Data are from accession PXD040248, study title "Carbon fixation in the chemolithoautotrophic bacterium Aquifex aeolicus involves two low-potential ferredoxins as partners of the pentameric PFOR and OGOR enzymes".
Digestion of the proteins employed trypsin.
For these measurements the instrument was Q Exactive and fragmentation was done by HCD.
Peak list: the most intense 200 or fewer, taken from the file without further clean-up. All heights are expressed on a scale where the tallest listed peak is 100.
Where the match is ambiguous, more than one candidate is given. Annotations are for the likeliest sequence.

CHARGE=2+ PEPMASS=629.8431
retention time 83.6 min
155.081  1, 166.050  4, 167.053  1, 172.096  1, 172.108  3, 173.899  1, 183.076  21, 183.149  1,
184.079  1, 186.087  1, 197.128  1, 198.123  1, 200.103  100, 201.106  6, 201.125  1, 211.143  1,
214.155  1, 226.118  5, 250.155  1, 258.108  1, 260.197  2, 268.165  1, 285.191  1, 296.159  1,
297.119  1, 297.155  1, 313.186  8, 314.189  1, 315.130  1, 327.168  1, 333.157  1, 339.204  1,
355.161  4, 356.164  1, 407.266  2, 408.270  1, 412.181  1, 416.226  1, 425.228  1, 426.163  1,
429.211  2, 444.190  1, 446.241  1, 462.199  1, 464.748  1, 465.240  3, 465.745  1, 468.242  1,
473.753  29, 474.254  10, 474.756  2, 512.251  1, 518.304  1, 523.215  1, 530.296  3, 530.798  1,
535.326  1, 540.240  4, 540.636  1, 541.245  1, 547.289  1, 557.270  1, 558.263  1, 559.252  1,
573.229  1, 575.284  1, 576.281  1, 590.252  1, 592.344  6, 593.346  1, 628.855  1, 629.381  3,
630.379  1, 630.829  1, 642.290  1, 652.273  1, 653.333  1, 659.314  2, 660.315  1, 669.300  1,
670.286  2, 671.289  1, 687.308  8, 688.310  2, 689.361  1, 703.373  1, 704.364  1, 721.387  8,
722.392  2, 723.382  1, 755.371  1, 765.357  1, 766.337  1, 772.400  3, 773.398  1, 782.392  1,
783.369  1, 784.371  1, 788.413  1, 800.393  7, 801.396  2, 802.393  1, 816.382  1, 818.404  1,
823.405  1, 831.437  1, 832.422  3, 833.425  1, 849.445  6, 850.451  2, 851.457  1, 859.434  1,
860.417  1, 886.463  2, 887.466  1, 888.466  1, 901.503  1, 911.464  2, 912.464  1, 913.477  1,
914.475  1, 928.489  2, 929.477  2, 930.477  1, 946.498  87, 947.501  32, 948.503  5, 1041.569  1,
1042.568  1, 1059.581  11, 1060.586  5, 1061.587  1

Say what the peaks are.
y2 = 260.197 | y3 = 407.266 | y4 = 535.326 | y5 = 592.344 | y6 = 721.387 | y7 = 849.445 | y7++ = 425.228 | y8 = 946.498 | y8++ = 473.753 | y9 = 1059.581 | y9++ = 530.296 | b2 = 200.103 | b3 = 313.186 | y6-H2O = 703.373 | y6-NH3 = 704.364 | y7-H2O = 831.437 | y7-NH3 = 832.422 | y7-H2O++ = 416.226 | y8-H2O = 928.489 | y8-NH3 = 929.477 | y8-H2O++ = 464.748 | y8-NH3++ = 465.240 | y9-H2O = 1041.569 | b2-NH3 = 183.076 | b3-NH3 = 296.159 | a2 = 172.108 | a3 = 285.191 | internal IP-CO = 183.149 | internal GQ = 186.087 | internal PQ-CO = 198.123 | internal IP = 211.143 | internal PQ = 226.118 | internal QE = 258.108 | internal QEG-H2O = 297.119 | internal QEG = 315.130 | internal GQF = 333.157 | internal QIP = 339.204 | internal PQE = 355.161 | internal PQEG = 412.181 | internal GQFI = 446.241 | internal EGQF = 462.199 | internal IPQE = 468.242 | internal PQEGQ = 540.240 | internal PQEGQF = 687.308 | b2-NH3 13C = 184.079 | b2 13C = 201.106 | b3 13C = 314.189 | internal PQE 13C = 356.164 | y3 13C = 408.270 | y8-NH3++ 13C = 465.745 | y8++ 13C = 474.254 | y8++ 13C2 = 474.756 | y9++ 13C = 530.798 | internal PQEGQ 13C = 541.245 | y5 13C = 593.346 | internal PQEGQF 13C = 688.310 | y6 13C = 722.392 | y7-NH3 13C = 833.425 | y7 13C = 850.451 | y7 13C2 = 851.457 | y8-NH3 13C = 930.477 | y8 13C = 947.501 | y8 13C2 = 948.503 | y9-H2O 13C = 1042.568 | y9 13C = 1060.586 | y9 13C2 = 1061.587

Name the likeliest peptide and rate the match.
AQIPQEGQFIK (99%)

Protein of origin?
Isocitrate dehydrogenase [NADP] (icd, O67480), residues 16 to 26.

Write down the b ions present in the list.
b2 and b3.

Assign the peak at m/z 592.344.
m/z 592.344 is assigned as y5, that is, the last 5 residues (GQFIK), charge 1+.